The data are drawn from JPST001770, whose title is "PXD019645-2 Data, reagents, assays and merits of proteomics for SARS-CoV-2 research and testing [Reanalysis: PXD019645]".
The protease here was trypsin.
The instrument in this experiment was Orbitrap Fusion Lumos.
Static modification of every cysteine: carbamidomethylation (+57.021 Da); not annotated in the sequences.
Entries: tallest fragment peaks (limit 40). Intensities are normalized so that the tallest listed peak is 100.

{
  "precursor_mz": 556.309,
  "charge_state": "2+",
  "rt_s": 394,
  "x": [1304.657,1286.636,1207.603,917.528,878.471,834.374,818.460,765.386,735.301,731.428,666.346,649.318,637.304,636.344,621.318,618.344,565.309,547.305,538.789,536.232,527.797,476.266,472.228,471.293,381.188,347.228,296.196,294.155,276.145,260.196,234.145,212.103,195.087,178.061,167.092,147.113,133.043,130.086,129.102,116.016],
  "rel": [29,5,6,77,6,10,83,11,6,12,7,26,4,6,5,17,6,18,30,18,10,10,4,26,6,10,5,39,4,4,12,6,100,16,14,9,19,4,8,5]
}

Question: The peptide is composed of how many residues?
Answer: It has 11 residues.

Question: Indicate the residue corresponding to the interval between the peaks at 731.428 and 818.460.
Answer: Between the peaks lies a gap of 87.032, matching serine (S), for which the residue mass is 87.032.

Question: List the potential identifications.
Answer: GHVSLAAELSK
Match confidence: confident

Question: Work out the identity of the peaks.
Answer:
129.102,y1-H2O
130.086,y1-NH3
147.113,y1
167.092,a2
195.087,b2
234.145,y2
276.145,b3-H2O
294.155,b3
347.228,y3
381.188,b4
476.266,y4
527.797,y10(2+)
547.305,y5
565.309,b6
618.344,y6
636.344,b7
731.428,y7
765.386,b8
818.460,y8
878.471,b9
917.528,y9

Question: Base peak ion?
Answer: Identity of m/z 195.087: b2 - the first 2 residues (GH), charge 1+.

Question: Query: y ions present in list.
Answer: y1, y2, y3, y4, y5, y6, y7, y8, y9 and y10.

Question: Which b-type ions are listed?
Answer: b2, b3, b4, b6, b7, b8 and b9.

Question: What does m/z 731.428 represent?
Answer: m/z 731.428 is assigned as y7, that is, the last 7 residues (LAAELSK), charge 1+.